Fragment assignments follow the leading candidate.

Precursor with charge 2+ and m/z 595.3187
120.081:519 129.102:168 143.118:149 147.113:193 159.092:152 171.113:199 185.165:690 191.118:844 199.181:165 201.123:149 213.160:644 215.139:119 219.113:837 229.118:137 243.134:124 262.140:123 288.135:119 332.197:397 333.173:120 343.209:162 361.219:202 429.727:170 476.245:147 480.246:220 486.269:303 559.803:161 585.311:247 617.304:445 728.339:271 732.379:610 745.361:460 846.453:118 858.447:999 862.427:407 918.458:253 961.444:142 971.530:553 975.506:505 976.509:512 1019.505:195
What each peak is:
147.113 → y1
262.140 → y2
480.246 → y4
617.304 → y5
745.361 → y6
858.447 → y7
429.727 → y7++
971.530 → y8
486.269 → y8++
559.803 → y9++
219.113 → b2
332.197 → b3
129.102 → y1-H2O
728.339 → y6-NH3
191.118 → a2
120.081 → immonium F
Peptide call: AFIIQHFADK, very likely
Modifications: none
Formula: C57H84N14O14
Calculated monoisotopic mass: 1188.6291 Da
Mass error: -5.3 ppm
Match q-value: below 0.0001
Source protein: Unconventional myosin-Va (MYO5A, Q9Y4I1)
Residues: 547-556
Protein's organism: Homo sapiens

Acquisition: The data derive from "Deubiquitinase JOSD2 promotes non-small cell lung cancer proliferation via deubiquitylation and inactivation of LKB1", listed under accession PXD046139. Organism(s): Homo sapiens. The protease used was trypsin. Measured on Q Exactive Plus (HCD).